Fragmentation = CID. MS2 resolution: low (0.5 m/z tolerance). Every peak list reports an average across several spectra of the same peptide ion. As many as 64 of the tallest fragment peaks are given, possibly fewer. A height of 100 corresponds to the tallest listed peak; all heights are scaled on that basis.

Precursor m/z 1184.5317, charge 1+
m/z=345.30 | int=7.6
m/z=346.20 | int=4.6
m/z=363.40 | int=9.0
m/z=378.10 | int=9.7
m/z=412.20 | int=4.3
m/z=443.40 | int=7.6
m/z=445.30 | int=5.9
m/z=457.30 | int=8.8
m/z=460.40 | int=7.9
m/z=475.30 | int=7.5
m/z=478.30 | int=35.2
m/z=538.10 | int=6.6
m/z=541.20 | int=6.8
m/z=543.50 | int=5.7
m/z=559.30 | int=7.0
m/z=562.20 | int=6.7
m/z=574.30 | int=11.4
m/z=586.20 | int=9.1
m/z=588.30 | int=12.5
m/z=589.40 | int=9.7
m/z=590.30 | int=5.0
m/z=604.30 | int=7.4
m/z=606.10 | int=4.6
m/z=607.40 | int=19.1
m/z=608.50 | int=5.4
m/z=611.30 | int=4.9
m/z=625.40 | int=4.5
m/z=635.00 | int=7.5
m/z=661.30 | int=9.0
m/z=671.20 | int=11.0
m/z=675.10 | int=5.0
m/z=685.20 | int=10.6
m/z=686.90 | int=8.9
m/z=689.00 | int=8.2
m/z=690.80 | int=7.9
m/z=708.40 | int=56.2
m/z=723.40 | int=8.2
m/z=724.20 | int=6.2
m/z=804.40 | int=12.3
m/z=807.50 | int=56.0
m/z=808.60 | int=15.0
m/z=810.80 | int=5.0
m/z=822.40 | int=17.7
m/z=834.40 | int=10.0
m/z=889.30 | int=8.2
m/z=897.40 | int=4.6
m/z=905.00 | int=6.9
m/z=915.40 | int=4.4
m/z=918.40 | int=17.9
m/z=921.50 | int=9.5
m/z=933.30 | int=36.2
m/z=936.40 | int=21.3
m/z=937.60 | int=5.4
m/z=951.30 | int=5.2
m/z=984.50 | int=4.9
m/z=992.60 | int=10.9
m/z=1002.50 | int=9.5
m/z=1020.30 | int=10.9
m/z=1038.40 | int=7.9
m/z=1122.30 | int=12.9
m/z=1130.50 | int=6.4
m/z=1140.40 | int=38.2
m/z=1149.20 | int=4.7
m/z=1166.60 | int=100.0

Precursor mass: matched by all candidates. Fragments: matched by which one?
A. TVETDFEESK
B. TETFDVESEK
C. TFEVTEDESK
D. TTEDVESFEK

TFEVTEDESK, candidate C. Totals of matched b and y ions: 5 for A, 3 for B, 10 for C and 2 for D.

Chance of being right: 0.99
Peaks accounted for: y3 = 363.40, b3 = 378.10, y4 = 478.30, y5 = 607.40, y5 isotope = 608.50, y6 = 708.40, b7-18 = 804.40, y7 = 807.50, y7 isotope = 808.60, b7 = 822.40, y8-18 = 918.40, b8-18 = 933.30, y8 = 936.40, y8 isotope = 937.60, b9-18 = 1020.30, precursor-18 = 1166.60